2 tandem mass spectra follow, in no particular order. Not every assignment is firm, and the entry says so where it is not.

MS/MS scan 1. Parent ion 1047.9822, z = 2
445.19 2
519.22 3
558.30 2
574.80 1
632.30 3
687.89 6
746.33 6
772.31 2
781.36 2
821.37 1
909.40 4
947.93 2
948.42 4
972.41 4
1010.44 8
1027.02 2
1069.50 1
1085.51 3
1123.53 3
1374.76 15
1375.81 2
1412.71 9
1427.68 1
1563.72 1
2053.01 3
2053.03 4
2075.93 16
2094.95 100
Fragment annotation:
y8	972.41
y9 +I	1085.51
b8	909.40
b9 +T	1010.44
b10 +I	1123.53
Hits:
- DPKPDQNNTIYVGNNM[+15.9949]MK: 30%
- DPKPDQNNTIYVGNNMM[+15.9949]K: 30%
- something unlisted: 40%
The site of the modification is ambiguous.
Observed mass: 2093.950 Da

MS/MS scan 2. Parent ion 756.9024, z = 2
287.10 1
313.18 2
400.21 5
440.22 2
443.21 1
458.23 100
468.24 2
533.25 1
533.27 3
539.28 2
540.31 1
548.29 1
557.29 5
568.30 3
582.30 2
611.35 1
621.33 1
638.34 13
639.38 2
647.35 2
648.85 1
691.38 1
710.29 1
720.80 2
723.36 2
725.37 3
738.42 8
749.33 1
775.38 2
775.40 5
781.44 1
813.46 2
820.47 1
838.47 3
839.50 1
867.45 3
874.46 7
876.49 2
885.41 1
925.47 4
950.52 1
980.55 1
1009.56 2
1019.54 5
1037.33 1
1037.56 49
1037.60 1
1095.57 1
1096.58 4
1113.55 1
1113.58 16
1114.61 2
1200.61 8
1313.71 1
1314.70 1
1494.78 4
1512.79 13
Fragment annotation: none made
Hits: unknown
Observed mass: 1511.790 Da

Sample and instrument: The sample was digested using trypsin. Recorded with CID fragmentation (instrument: timsTOF Pro).